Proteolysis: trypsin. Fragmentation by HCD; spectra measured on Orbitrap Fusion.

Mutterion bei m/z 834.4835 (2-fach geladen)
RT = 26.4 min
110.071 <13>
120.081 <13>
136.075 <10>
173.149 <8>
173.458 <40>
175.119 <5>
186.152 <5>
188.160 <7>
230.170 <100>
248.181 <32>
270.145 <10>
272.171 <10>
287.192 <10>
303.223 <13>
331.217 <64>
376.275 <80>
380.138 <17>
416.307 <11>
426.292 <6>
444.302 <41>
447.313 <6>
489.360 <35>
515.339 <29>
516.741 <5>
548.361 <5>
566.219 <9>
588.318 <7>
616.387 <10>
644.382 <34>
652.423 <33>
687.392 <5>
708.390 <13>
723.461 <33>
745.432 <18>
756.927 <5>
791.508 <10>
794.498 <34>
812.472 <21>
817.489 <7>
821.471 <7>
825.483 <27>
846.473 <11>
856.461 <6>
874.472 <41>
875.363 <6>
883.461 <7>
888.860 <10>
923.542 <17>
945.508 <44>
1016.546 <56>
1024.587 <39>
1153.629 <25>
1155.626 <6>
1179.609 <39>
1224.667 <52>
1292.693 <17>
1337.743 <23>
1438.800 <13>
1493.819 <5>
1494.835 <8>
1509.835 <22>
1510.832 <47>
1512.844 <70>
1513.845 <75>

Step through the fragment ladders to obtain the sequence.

Neutral precursor mass: 1666.952 Da, from m/z 834.4835 at charge 2+.

Stepping through the y ions from the C-terminus, beginning from water plus a proton (19.018):
y1 376.275: +357.257 = K(+229.16)
y2 489.360: +113.085 = L/I
y3 652.423: +163.063 = Y
y4 723.461: +71.038 = A
y5 794.498: +71.037 = A
y6 923.542: +129.044 = E
y7 1024.587: +101.045 = T
y8 1153.629: +129.042 = E
y9 1224.667: +71.038 = A
y10 1337.743: +113.076 = L/I
Step from the last y ion to MH+: 330.22 = T with the terminal +229.16

With a proton (1.007) as the starting point, the b ladder from the N-terminus reads:
b1 331.217: +330.210 = T with the terminal +229.16
b2 444.302: +113.085 = L/I
b3 515.339: +71.037 = A
b4 644.382: +129.043 = E
b5 745.432: +101.050 = T
b6 874.472: +129.040 = E
b7 945.508: +71.036 = A
b8 1016.546: +71.038 = A
b9 1179.609: +163.063 = Y
b10 1292.693: +113.084 = L/I
Gap between the last b ion and the whole peptide (MH+, less water): 357.26 = K(+229.16)

The sequence assigned to this spectrum is [TMT6plex]-TIAETEAAYLK[TMT6plex], and its computed mass is 1666.955 Da. Note that the steps do not separate L from I.

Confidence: 99%
Fragment ions: 136.075 (immonium Y), 230.170 (tag ion), 303.223 (a1), 331.217 (b1), 376.275 (y1), 416.307 (a2), 426.292 (b2-18), 444.302 (b2), 489.360 (y2), 515.339 (b3), 616.387 (a4), 644.382 (b4), 652.423 (y3), 723.461 (y4), 745.432 (b5), 794.498 (y5), 825.483 (parent-18^2), 846.473 (a6), 856.461 (b6-18), 874.472 (b6), 923.542 (y6), 945.508 (b7), 1016.546 (b8), 1024.587 (y7), 1153.629 (y8), 1179.609 (b9), 1224.667 (y9), 1292.693 (b10), 1337.743 (y10)